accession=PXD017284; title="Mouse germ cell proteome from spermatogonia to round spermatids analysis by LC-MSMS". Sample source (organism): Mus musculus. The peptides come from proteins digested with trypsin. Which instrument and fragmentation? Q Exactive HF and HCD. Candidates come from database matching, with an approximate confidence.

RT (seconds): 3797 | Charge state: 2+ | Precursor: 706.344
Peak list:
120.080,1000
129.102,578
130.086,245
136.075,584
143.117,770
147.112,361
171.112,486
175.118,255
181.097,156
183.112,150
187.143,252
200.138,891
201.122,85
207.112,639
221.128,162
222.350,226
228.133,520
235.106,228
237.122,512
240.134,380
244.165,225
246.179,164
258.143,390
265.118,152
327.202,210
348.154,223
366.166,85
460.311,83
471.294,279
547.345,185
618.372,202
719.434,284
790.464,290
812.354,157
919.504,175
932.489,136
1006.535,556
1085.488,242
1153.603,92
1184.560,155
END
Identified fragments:
imm(F) 120.080
a2 200.138
y1-H2O 129.102
b2 228.133
y2-H2O 258.143
y1 147.112
y1-NH3 130.086
y9 1085.488
b3 327.202
y6 812.354
y10 1184.560
Candidates:
1) NLVSSVFC(+57.02)TQEK (90%)
Mods: carbamidomethylation on C8
Chemical formula: C60H98N16O21S
Calculated monoisotopic mass: 1410.6813 Da
Share of listed intensity explained: 37%
Source protein: Gamma-taxilin (Txlng, Q8BHN1)
Taxon: Mus musculus
Neutral mass: 1410.673 Da
Order not shown by the fragments: N1-L2, S4-V6, F7-E11
Likely also present: GLSFSEATASTLVK (2+, m/z 705.88): b2 171.112, y2 246.179, y4 460.311, y5 547.345, y8 790.464, y9 919.504, y10 1006.535, y11 1153.603